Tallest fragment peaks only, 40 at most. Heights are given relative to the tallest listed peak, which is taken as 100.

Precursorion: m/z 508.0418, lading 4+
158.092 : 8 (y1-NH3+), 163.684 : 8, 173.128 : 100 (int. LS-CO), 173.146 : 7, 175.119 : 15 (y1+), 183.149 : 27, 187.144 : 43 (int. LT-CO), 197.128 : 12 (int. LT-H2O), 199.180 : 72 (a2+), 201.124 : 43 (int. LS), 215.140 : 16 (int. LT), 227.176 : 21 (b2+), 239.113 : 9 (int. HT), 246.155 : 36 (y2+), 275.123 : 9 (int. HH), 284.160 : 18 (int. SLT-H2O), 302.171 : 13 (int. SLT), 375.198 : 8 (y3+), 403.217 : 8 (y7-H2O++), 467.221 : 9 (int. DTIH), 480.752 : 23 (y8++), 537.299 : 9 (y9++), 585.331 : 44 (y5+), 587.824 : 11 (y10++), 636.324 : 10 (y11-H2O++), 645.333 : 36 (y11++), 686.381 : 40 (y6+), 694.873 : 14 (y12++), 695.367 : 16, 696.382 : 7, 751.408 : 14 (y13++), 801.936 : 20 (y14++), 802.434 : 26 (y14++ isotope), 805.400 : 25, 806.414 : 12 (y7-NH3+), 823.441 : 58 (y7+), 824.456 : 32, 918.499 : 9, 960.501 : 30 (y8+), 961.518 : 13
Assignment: LLSLTLVDTIHHTPLEAR
Certainty: near certain, 99%
Calculated monoisotopic mass: 2028.1368 Da
Error: +0.6 ppm
Protein: Predicted hydrolase or acyltransferase (Alpha/beta hydrolase superfamily) (Rmet_0084, Q1LSA6)
Species: Cupriavidus metallidurans

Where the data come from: The sample comes from Cupriavidus metallidurans CH34. Sample conditions: medium: Tris-buffered mineral salt medium with sodium gluconate. The enzyme used for digestion was trypsin. How were the spectra acquired? On Orbitrap Exploris 480, using HCD.